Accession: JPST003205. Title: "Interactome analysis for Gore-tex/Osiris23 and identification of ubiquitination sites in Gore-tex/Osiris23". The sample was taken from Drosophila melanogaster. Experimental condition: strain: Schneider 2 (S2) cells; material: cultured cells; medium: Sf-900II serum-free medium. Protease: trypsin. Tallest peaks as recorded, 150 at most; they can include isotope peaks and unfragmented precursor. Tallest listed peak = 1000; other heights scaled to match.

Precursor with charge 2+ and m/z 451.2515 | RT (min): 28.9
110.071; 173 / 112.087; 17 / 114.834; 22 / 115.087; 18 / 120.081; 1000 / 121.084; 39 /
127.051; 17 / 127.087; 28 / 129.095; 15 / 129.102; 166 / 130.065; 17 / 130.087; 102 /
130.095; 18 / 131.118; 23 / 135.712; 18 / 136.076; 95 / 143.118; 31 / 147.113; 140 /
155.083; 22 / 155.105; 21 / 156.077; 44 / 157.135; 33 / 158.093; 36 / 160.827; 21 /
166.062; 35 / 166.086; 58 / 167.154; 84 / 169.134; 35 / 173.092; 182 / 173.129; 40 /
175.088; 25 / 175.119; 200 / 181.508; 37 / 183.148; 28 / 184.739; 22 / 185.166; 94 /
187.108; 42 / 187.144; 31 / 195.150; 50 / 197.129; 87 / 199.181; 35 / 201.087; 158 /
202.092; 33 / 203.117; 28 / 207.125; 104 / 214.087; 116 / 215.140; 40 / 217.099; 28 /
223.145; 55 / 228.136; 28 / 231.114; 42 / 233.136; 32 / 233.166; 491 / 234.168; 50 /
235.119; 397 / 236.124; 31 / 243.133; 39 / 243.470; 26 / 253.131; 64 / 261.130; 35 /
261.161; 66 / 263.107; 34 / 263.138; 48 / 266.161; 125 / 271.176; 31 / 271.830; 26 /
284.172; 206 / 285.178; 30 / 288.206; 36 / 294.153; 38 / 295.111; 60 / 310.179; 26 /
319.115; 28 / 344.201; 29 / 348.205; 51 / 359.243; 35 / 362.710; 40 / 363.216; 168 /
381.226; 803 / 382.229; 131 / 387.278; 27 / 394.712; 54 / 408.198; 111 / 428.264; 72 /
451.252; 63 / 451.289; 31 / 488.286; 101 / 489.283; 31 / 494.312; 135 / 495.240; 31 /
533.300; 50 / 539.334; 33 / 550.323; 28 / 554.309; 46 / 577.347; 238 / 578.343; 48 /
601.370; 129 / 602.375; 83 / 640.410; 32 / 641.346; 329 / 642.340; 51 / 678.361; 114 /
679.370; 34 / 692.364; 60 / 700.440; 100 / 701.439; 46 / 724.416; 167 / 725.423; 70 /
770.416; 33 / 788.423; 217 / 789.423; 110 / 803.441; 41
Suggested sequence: LFM[Oxidation]LPHK
Certainty: 0.99
Modified residues: oxidation on M3
Mass error: -0.8 ppm
Bond coverage: 6 of 6
Protein: FACT complex subunit Ssrp1 (Ssrp, Q05344)
Position in protein: 242-248
Fragment annotation:
immonium H	110.07
immonium F	120.08
immonium F isotope	121.08
y1-H2O	129.10
y1-NH3	130.09
y1	147.11
int PH-CO	207.13
a2	233.17
a2 isotope	234.17
int PH	235.12
int PH isotope	236.12
int M[Oxidation]L	261.13
b2	261.16
y2-H2O	266.16
y2	284.17
y2 isotope	285.18
int FM[Oxidation]	295.11
b3-CH4SO	344.20
int LPH	348.21
y6-CH4SO 2+	362.71
y3-H2O	363.22
y3	381.23
y3 isotope	382.23
y6 2+	394.71
b3	408.20
precursor 2+	451.25
y4	494.31
int M[Oxidation]LPH	495.24
y5-CH4SO	577.35
y5	641.35
y6-CH4SO	724.42
y6-CH4SO isotope	725.42
y6	788.42
y6 isotope	789.42